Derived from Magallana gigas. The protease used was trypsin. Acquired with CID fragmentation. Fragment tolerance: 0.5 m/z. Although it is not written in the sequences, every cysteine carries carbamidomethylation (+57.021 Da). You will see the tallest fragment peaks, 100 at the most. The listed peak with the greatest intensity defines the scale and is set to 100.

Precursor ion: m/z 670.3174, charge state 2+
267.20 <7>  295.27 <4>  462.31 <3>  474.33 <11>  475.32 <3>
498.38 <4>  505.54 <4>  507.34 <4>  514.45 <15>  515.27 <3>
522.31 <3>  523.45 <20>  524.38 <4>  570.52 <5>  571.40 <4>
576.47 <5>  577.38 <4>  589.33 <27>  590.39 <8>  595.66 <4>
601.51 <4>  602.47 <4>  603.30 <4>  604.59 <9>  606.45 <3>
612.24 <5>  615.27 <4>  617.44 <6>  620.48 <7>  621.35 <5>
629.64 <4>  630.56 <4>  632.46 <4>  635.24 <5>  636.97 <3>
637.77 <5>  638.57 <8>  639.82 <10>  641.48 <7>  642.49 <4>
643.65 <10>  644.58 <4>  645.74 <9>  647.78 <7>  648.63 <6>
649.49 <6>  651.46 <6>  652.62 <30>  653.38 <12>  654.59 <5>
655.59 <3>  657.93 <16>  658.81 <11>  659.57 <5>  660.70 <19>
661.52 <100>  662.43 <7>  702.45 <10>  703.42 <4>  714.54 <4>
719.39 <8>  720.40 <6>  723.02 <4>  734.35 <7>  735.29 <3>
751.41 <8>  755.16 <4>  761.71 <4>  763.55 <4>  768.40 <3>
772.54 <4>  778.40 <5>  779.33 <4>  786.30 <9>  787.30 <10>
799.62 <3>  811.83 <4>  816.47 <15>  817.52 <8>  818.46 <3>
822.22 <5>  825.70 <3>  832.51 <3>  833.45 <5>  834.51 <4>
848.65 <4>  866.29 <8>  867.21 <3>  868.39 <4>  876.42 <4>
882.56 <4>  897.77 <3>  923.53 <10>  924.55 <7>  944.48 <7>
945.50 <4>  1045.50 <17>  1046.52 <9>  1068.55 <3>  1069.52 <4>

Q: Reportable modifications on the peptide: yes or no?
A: Negative.

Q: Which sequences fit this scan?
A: MYTQNIDGLER, secure

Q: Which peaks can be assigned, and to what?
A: 267.20 (a2); 474.33 (y4); 475.32 (y4 M+1); 507.34 (b4-NH3); 514.45 (y9-H2O++); 523.45 (y9++); 589.33 (y5); 590.39 (y5 M+1); 661.52 (parent-H2O++); 702.45 (y6); 703.42 (y6 M+1); 734.35 (b6-NH3); 735.29 (b6-NH3 M+1); 751.41 (b6); 816.47 (y7); 817.52 (y7 M+1); 866.29 (b7); 867.21 (b7 M+1); 923.53 (b8); 924.55 (b8 M+1); 944.48 (y8); 945.50 (y8 M+1); 1045.50 (y9); 1046.52 (y9 M+1)

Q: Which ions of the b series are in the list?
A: b6, b7 and b8.

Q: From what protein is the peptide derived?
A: NAD-dependent deacetylase sirtuin-3, mitochondrial (CGI_10007855, K1P7P4), residues 191 to 201; number of other genes with the same peptide: 2.